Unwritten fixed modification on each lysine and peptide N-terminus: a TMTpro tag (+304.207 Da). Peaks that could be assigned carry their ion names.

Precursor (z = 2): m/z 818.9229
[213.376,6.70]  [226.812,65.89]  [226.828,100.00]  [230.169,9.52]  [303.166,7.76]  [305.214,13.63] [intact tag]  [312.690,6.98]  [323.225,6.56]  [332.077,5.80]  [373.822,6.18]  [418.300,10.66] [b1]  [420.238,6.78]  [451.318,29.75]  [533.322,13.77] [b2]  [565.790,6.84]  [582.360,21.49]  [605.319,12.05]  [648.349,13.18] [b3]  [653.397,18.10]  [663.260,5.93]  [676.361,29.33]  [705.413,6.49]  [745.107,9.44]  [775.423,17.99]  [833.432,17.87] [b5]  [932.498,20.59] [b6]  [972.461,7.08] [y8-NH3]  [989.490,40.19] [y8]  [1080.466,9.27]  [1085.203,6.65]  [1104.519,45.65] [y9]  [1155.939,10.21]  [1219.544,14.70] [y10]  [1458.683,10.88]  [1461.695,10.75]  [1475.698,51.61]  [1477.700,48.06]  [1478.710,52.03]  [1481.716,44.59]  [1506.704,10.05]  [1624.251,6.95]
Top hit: LDDNAVWTGWR
Match probability: 99%
Monoisotopic mass: 1635.8330 Da; Error: -1.1 ppm; Backbone bonds with an ion: 5 of 10; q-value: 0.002; Measured neutral mass: 1635.831 Da; Order not shown by the fragments: N4-A5, W7-R11

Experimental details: Protease: trypsin. Mass spectrometer used: Orbitrap Fusion Lumos.